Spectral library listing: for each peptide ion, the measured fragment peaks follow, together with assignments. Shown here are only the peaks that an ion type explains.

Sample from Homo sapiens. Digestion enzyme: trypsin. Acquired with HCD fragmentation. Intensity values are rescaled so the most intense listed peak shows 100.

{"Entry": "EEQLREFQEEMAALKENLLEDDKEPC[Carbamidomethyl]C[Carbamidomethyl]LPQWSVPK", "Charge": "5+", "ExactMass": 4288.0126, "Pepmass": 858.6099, "peaks": [[101.071,25,"immonium Q"],[102.055,26,"a_1"],[104.053,16,"immonium M"],[120.081,30,"immonium F"],[129.102,38,"y_1-H2O"],[130.086,8,"y_1-NH3"],[133.043,19,"immonium C(cam)"],[147.112,10,"y_1"],[159.091,12,"immonium W"],[226.118,23,"int(PQ)"],[226.155,8,"y_2-H2O"],[231.097,13,"a_2"],[241.081,25,"b_2-H2O"],[244.165,84,"y_2"],[258.109,9,"int(EQ)"],[259.090,22,"b_2"],[369.140,23,"b_3-H2O"],[387.151,8,"b_3"],[412.197,8,"int(PQW)"],[421.231,23,"y_7 2+"],[430.264,8,"y_4"],[488.198,8,"int(EDDK)"],[595.274,9,"b_9 2+"],[616.345,8,"y_5"],[638.318,9,"b_5-H2O"],[659.798,23,"b_10 2+"],[686.329,15,"y_11 2+"],[767.367,14,"b_6-H2O"],[841.456,100,"y_7"],[914.440,17,"b_7-H2O"],[929.926,11,"y_15 2+"],[930.425,17,"y_15 2+ M+1"],[932.443,15,"b_7"],[947.462,17,"y_24 3+"],[981.466,8,"b_16 2+"],[985.933,8,"y_16-NH3 2+"],[991.145,9,"y_25 3+"],[994.447,17,"y_16 2+"],[1029.483,18,"b_17-H2O 2+"],[1038.486,23,"b_17 2+"],[1042.492,15,"b_8-H2O"],[1050.975,11,"y_17 2+"],[1060.506,17,"b_8"],[1095.018,12,"b_18 2+"],[1171.528,7,"b_9-H2O"],[1189.543,9,"b_9"],[1300.583,13,"b_10-H2O"],[1318.578,11,"b_10"],[1371.655,27,"y_11"]]}
Match probability: 99%

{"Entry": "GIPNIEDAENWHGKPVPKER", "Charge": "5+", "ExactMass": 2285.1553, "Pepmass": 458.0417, "peaks": [[143.119,100,"a_2"],[159.093,4,"immonium W"],[171.114,22,"b_2"],[175.120,6,"y_1"],[265.160,11,"y_4 2+"],[325.190,14,"int(IPN)"],[363.221,4,"y_6 2+"],[382.211,5,"b_4"],[449.918,8,"y_11 3+"],[454.232,11,"int(PNIE)"],[455.781,6,"y_8 2+"],[492.932,9,"y_12 3+"],[493.268,9,"y_12 3+ M+1"],[495.298,8,"b_5"],[516.612,13,"y_13 3+"],[524.314,7,"y_9 2+"],[529.314,16,"y_4"],[554.954,32,"y_14 3+"],[555.289,36,"y_14 3+ M+1"],[569.260,5,"int(PNIED)"],[597.968,3,"y_15 3+"],[635.665,5,"y_16 3+"],[725.435,5,"y_6"],[738.893,4,"y_12 2+"]]}
Match probability: 99%

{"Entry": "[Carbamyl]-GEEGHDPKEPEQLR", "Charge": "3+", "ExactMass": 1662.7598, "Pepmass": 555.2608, "peaks": [[159.076,4,"int(EG-CO)"],[175.119,11,"y_1"],[187.071,10,"int(EG)"],[195.088,5,"int(GH)"],[226.155,19,"int(PK)"],[227.103,3,"int(EP)"],[230.077,5,"b_2"],[253.093,15,"int(HD)"],[288.203,4,"y_2"],[310.115,17,"int(GHD)"],[321.682,17,"y_5 2+"],[324.131,3,"int(EGH)"],[337.187,6,"int(PKE-H2O)"],[355.162,5,"int(PEQ)"],[355.198,19,"int(PKE)"],[416.261,12,"y_3"],[439.157,13,"int(EGHD)"],[450.251,4,"y_7 2+"],[498.777,18,"y_8 2+"],[525.206,3,"a_5"],[545.304,12,"y_4"],[553.202,4,"b_5"],[625.327,5,"y_5-NH3"],[642.357,100,"y_5"],[653.332,5,"y_11 2+"],[668.227,24,"b_6"],[717.857,3,"y_12 2+"],[753.390,8,"y_6-H2O"],[771.400,37,"y_6"],[899.496,9,"y_7"],[996.547,21,"y_8"],[1111.573,4,"y_9"]]}
Match probability: 99%